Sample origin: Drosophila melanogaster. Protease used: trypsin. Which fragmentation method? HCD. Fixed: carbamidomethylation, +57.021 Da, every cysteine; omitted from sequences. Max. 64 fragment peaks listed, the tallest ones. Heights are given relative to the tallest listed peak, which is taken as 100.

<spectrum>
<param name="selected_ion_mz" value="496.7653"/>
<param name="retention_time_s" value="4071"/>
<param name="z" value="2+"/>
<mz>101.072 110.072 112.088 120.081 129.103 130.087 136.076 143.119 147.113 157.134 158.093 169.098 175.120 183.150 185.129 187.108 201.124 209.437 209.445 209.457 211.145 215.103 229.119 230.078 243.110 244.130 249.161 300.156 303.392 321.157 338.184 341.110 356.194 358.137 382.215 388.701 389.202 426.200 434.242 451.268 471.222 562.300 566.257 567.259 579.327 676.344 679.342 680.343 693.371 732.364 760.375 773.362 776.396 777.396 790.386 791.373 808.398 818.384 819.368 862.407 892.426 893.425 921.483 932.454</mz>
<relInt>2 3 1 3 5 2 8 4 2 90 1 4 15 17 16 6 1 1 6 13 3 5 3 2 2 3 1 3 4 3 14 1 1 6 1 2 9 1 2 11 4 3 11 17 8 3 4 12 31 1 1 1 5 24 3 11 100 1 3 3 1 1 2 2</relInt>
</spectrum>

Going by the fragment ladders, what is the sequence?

At charge 2+, a precursor m/z of 496.7653 gives a neutral mass of 991.516 Da.

y ions read from the C-terminal end; the starting point is water plus a proton (19.018):
y1 175.120: +156.102 = R
y2 338.184: +163.064 = Y
y3 451.268: +113.084 = L/I
y4 579.327: +128.059 = Q
y5 693.371: +114.044 = N
y6 808.398: +115.027 = D
y7 921.483: +113.085 = L/I
From: last y ion; to: whole peptide (MH+); difference: 71.04 = A

b ladder as read from the N-terminus, with a proton (1.007) as the base:
b2 185.129: +184.122 = a gap that fits A + L/I (order open)
b3 300.156: +115.027 = D

The peptide assignment is AIDNQLYR, for which the calculated mass is 991.509 Da. These steps cannot tell L from I.

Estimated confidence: confident, 99%
Explained peaks: 101.07 is Imm-Q, 112.09 is Imm-R-NH3, 136.08 is Imm-Y, 157.13 is a_2+, 158.09 is y_1-NH3+, 175.12 is y_1+, 185.13 is b_2+, 201.12 is int. ID-CO, 229.12 is int. ID, 230.08 is int. DN, 243.11 is int. NQ, 300.16 is b_3+, 321.16 is y_2-NH3+, 338.18 is y_2+, 356.19 is int. NQL, 358.14 is int. DNQ, 434.24 is y_3-NH3+, 451.27 is y_3+, 471.22 is int. IDNQ, 562.30 is y_4-NH3+, 579.33 is y_4+, 676.34 is y_5-NH3+, 693.37 is y_5+, 790.39 is y_6-H2O+, 791.37 is y_6-NH3+, 808.40 is y_6+, 921.48 is y_7+